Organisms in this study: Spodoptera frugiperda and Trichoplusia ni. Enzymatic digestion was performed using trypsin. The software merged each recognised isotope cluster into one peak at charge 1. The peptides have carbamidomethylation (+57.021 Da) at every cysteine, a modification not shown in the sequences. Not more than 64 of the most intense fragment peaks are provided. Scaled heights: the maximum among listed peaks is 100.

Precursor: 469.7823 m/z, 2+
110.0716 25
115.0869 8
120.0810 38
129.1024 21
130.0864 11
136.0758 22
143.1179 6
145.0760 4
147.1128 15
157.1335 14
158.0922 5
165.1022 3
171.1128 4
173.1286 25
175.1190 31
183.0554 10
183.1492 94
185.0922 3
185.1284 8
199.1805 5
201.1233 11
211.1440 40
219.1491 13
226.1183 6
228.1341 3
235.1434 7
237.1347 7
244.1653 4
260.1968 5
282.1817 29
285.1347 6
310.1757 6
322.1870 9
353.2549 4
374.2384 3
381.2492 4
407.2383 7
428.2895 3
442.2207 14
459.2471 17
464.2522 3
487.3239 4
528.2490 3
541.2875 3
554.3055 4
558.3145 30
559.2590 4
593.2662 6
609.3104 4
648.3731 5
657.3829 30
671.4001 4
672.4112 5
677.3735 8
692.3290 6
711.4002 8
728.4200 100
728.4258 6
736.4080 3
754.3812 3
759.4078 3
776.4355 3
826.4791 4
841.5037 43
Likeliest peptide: PLAVVHFR (confidence 0.99)
PTMs: none; Elemental formula: C45H71N13O9; Backbone bonds with an ion: 7 of 7; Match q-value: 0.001; Protein: Large ribosomal subunit protein uL2 (RpL8, Q95V39); Residues: 57-64; Observed mass: 937.550 Da; Termini: one end was not made by the enzyme
Peak labels:
110.0716 25 imm H
115.0869 8 none
120.0810 38 imm F
129.1024 21 none
130.0864 11 none
136.0758 22 none
143.1179 6 internal-AV-CO
145.0760 4 none
147.1128 15 none
157.1335 14 internal-LA-CO
158.0922 5 y1-NH3
165.1022 3 none
171.1128 4 internal-AV
173.1286 25 none
175.1190 31 y1
183.0554 10 none
183.1492 94 a2
185.0922 3 none
185.1284 8 internal-LA
199.1805 5 none
201.1233 11 none
211.1440 40 b2
219.1491 13 none
226.1183 6 none
228.1341 3 none
235.1434 7 none
237.1347 7 internal-VH
244.1653 4 none
260.1968 5 none
282.1817 29 b3
285.1347 6 internal-HF
310.1757 6 none
322.1870 9 y2
353.2549 4 a4
374.2384 3 none
381.2492 4 b4
407.2383 7 internal-AVVH
428.2895 3 none
442.2207 14 y3-NH3
459.2471 17 y3
464.2522 3 none
487.3239 4 none
528.2490 3 none
541.2875 3 y4-NH3
554.3055 4 none
558.3145 30 y4
559.2590 4 none
593.2662 6 none
609.3104 4 none
648.3731 5 none
657.3829 30 y5
671.4001 4 none
672.4112 5 none
677.3735 8 none
692.3290 6 none
711.4002 8 y6-NH3
728.4200 100 y6
728.4258 6 none
736.4080 3 none
754.3812 3 none
759.4078 3 none
776.4355 3 none
826.4791 4 none
841.5037 43 y7